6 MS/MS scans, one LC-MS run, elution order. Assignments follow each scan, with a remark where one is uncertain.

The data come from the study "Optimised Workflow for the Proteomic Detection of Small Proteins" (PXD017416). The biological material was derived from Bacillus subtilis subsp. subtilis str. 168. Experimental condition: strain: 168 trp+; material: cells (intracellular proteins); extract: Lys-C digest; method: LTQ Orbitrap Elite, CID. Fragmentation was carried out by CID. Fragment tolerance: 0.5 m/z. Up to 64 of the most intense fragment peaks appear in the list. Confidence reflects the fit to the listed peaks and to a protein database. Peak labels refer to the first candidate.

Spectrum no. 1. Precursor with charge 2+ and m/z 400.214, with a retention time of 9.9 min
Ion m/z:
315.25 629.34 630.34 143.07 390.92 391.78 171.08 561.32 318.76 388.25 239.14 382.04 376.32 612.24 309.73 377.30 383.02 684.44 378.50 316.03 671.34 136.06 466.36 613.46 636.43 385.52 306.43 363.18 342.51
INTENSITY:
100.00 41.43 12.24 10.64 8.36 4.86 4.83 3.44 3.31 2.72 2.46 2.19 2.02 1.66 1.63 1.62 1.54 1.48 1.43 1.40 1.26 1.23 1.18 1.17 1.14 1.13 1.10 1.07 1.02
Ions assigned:
y2 +GY 239.14
y3 +H 376.32
y5 +PR 629.34
y5++ 315.25
b2 +GI 171.08
b5 +PRH 561.32
a2 143.07
parent-H2O++ 390.92
y5 M+1 630.34
Sequences that fit:
  GIPRHGY | highly likely
PTMs: none; Molecular formula: C36H54N12O9; Intensity explained: 84%; Species: Bacillus subtilis; Observed mass: 798.413 Da

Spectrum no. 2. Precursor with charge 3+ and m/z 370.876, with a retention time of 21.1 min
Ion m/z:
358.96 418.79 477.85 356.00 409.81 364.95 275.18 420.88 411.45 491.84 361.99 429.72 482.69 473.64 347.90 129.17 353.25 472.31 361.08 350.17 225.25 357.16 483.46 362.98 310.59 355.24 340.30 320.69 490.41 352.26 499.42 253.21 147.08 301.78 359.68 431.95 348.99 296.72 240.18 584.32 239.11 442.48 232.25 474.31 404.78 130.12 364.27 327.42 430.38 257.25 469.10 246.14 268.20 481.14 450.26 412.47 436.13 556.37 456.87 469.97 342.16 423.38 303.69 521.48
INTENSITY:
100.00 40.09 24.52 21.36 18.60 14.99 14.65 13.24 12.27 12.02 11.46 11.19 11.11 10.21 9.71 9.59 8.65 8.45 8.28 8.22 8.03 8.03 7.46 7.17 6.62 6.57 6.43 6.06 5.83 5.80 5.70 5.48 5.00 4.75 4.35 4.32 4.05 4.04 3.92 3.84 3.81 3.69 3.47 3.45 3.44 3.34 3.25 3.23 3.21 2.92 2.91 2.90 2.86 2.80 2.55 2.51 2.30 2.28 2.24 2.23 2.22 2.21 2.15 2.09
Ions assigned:
y1 +K 147.08
y2 +K 275.18
y7++ 429.72
b2 +[+26.0157]-IL 253.21
b6++ 361.08
b7++ +D 418.79
b8++ +K 482.69
y7-H2O++ 420.88
b7-H2O++ 409.81
a2 225.25
parent-H2O+++ 364.95
Sequences that fit:
  [+26.0157]-ILTHTEDKK | more likely than not
Observed mass: 1109.606 Da

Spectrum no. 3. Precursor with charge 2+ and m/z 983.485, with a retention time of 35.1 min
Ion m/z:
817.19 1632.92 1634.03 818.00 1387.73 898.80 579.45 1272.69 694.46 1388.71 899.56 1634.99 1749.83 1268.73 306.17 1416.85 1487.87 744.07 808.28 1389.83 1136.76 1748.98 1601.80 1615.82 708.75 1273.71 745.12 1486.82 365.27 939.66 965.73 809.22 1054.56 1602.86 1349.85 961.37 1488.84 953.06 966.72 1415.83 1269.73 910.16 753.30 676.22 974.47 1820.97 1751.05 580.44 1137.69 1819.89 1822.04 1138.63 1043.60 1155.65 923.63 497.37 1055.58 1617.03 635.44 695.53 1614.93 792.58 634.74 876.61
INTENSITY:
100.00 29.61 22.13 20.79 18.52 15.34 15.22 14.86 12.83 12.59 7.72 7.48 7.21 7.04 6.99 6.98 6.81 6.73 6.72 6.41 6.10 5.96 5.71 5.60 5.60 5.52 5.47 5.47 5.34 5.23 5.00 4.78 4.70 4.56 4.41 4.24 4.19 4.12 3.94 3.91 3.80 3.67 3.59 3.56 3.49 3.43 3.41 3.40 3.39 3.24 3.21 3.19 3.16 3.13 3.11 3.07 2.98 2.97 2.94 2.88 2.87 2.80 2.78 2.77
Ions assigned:
y3 +FAK 365.27
y5 +TL 579.45
y6 +D 694.46
y9 +GGD 923.63
y11 +GR 1136.76
y13 +NV 1349.85
y16 +PGE 1632.92
y16++ 817.19
y17++ +Y 898.80
b9 1043.60
b12 +GGD 1272.69
b13 +D 1387.73
b15 +TL 1601.80
b16 +F 1748.98
b17 +A 1819.89
y16-H2O 1614.93
y16-NH3 1615.82
y5 M+1 580.44
y6 M+1 695.53
y11 M+1 1137.69
b12 M+1 1273.71
b13 M+1 1388.71
b15 M+1 1602.86
y16 M+1 1634.03
b16 M+1 1749.83
b17 M+1 1820.97
Sequences that fit:
  [+57.0215]-IYPGENVGRGGDDTLFAK | highly likely
PTMs: carbamidomethylation on the N-terminus; Molecular formula: C86H132N24O29; Intensity explained: 62%; Species: Bacillus subtilis; Observed mass: 1964.955 Da

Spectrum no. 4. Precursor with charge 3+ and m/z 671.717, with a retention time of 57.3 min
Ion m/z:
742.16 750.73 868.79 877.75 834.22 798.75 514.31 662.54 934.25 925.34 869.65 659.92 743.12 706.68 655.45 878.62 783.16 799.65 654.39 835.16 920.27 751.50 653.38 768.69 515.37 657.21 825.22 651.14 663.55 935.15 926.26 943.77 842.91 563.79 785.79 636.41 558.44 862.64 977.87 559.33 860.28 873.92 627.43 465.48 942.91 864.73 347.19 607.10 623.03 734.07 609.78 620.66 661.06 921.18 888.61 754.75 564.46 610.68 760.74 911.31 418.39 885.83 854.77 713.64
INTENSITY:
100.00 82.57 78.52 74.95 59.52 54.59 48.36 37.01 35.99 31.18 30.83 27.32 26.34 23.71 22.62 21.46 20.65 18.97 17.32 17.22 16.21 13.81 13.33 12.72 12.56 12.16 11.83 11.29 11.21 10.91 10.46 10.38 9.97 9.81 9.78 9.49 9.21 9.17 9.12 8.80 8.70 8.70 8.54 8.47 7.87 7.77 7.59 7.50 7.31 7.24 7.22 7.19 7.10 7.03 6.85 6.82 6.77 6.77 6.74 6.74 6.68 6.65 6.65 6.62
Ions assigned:
y3 +SLK 347.19
y4 +A 418.39
y14++ 750.73
y16++ +LD 864.73
b4 514.31
b9++ 563.79
b10++ +L 620.66
b12++ +TA 706.68
b13++ +A 742.16
b14++ +I 798.75
b15++ +A 834.22
b16++ +S 877.75
b17++ +L 934.25
y7-H2O 655.45
b4 M+1 515.37
Sequences that fit:
  RELDVVREQ[+0.9840]LTAAIASLK | highly likely
PTMs: deamidation on Q9; Molecular formula: C87H153N25O29; Intensity explained: 45%; Species: Bacillus subtilis; Observed mass: 2012.129 Da

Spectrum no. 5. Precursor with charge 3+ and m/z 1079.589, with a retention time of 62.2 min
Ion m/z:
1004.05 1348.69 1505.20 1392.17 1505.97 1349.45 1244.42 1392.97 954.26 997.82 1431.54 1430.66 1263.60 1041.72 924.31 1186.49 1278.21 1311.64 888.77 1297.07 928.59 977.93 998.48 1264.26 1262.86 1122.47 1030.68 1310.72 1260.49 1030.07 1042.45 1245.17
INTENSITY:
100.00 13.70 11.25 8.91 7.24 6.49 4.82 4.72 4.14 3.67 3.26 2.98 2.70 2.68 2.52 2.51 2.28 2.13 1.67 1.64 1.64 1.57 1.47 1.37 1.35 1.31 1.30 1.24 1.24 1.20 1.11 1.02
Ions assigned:
y24++ 1348.69
y25++ +S 1392.17
y27++ +PE 1505.20
y27+++ 1004.05
Sequences that fit:
  INPESPNIQAIVIAPTRELAIQ[+0.9840]VSEELYK | less likely
  INPESPNIQ[+0.9840]AIVIAPTRELAIQVSEELYK | less likely
  INPESPN[+0.9840]IQAIVIAPTRELAIQVSEELYK | less likely
Observed mass: 3235.745 Da

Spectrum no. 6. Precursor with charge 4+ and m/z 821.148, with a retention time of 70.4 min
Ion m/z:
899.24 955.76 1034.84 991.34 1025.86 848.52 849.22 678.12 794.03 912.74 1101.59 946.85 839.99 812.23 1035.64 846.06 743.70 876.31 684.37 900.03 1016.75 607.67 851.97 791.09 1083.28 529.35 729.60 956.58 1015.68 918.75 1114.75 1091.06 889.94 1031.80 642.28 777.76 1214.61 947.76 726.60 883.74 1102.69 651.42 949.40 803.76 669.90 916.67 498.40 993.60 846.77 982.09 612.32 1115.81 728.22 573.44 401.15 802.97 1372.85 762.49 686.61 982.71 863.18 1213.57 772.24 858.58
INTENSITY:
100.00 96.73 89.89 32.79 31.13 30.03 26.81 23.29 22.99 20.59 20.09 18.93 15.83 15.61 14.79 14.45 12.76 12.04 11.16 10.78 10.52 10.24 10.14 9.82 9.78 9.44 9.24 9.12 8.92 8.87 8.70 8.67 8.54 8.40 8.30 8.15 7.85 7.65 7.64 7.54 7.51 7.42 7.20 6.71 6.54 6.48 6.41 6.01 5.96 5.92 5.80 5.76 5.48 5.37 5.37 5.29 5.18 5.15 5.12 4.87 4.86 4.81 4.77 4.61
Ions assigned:
y11++ 612.32
y12++ +D 669.90
y13++ +I 726.60
y14++ +E 791.09
y15++ +D 848.52
y16++ +T 899.24
y17++ +L 955.76
y18++ +A 991.34
y19++ +S 1034.84
y20++ +I 1091.06
y25+++ 918.75
b4 401.15
b5 +Q 529.35
b7 +SI 729.60
b10 +QDE 1101.59
b11 +I 1214.61
b13 +SA 1372.85
b15++ +LT 794.03
y8-NH3 949.40
y18-H2O++ 982.09
b10 M+1 1102.69
Sequences that fit:
  ATDLQSIQDEISALTDEIDGISNRTEFN[+0.9840]GK | more likely than not
  ATDLQSIQDEISALTDEIDGISN[+0.9840]RTEFNGK | less likely
Species: Bacillus subtilis; Observed mass: 3280.563 Da